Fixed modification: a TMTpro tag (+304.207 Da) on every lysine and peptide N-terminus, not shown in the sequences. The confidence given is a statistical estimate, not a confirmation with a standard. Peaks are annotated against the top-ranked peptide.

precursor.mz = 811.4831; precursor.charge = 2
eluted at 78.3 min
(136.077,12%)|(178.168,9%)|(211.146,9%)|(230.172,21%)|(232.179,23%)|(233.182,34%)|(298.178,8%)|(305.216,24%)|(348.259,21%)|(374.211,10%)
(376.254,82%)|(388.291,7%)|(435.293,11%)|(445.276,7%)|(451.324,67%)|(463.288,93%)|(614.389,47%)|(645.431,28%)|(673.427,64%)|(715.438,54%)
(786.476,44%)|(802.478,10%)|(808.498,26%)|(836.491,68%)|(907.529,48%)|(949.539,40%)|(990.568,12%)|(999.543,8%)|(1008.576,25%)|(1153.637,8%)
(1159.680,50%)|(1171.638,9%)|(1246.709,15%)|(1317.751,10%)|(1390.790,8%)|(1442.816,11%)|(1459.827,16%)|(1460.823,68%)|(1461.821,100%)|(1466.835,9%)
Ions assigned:
463.288,b2
376.254,b1
836.491,b5
451.324,y1
673.427,b4
715.438,y3
1159.680,y7
907.529,b6
614.389,y2
786.476,y4
949.539,y5
645.431,a4
808.498,a5
1008.576,b7
305.216,intact tag
348.259,a1
1246.709,y8
990.568,b7-H2O
136.077,Imm-Y
435.293,a2
802.478,parent-H2O^2
374.211,internal PLY
211.146,internal PL
1171.638,b8
298.178,internal SPL
1153.637,b8-H2O
445.276,b2-H2O
Shortlist:
1. ASPLYATYK: 99%
Calculated mass: 1620.9372 Da
Precursor error: +8.9 ppm
Share of listed intensity explained: 73%
Protein match: Brain-enriched guanylate kinase-associated protein (Begain, Q68EF6)
Residues: 472-480
Species: Mus musculus

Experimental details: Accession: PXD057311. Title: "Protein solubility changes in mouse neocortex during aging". Taxonomy: Mus musculus. Proteolytic enzyme: trypsin. Measured on Orbitrap Exploris 480 (HCD).